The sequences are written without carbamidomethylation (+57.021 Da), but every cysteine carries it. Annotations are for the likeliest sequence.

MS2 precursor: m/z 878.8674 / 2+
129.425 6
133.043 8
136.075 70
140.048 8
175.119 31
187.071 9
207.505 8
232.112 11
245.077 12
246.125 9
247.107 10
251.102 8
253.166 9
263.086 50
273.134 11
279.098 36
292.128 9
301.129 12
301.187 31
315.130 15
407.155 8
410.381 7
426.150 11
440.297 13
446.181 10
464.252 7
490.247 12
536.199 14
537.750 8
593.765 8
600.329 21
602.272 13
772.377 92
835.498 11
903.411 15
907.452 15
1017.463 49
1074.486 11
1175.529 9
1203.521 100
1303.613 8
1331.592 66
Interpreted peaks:
mz,ion
263.086,y2 +DE
426.150,y3 +Y
440.297,b4
600.329,b5 +C
772.377,b7 +GD
903.411,b8 +M
1017.463,b9 +N
1074.486,b10 +G
537.750,b10^2
1203.521,b11 +E
602.272,b11^2
1331.592,b12 +Q
245.077,y2-H2O
536.199,y4-H2O
253.166,b2-NH3
1175.529,a11
187.071,int(GE)
251.102,int(YD-CO)
279.098,int(YD)
292.128,int(QY)
315.130,int(GEQ)
407.155,int(QYD)
133.043,immonium C(cam)
136.075,immonium Y
Candidate: LRGLCGDMNGEQYDE
Confidence: confident, 99%
Mass error: +0.6 ppm | Intensity explained: 75% | Cleavages seen: 9 of 14 | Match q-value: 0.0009 | Species: Nematostella vectensis | Precursor neutral mass: 1755.720 Da | Order taken from the database: L1-L4, G6-D7, D14-E15

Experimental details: Species sampled: Nematostella vectensis. Enzyme: trypsin. Analysis was carried out on Q Exactive. These are deconvoluted peaks, so an ion of higher charge, the precursor included, can appear at its 1+ m/z.